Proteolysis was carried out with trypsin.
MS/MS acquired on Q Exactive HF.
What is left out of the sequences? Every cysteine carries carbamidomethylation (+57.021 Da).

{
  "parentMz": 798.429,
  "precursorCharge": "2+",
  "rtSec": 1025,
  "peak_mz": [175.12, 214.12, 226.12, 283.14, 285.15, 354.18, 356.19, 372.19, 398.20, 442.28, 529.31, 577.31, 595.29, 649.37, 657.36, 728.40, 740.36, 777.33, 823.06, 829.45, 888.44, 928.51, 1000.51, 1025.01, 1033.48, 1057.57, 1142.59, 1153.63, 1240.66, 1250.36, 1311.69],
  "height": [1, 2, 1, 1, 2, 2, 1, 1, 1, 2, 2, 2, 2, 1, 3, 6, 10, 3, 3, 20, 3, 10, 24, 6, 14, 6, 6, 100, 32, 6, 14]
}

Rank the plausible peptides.
AAAAASPQVTAQSPLGR
Confidence: very high, 99%

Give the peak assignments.
y1+ 175.12 | b3+ 214.12 | internal PQ 226.12 | b4+ 285.15 | b5+ 356.19 | y4+ 442.28 | y5+ 529.31 | y11++ 577.31 | y6+ 657.36 | y7+ 728.40 | y8+ 829.45 | y9+ 928.51 | y11+ 1153.63 | y12+ 1240.66 | y13+ 1311.69

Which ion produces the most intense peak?
The ion y11+ gives the peak at m/z 1153.63; it corresponds to the last 11 residues (PQVTAQSPLGR), charge 1+.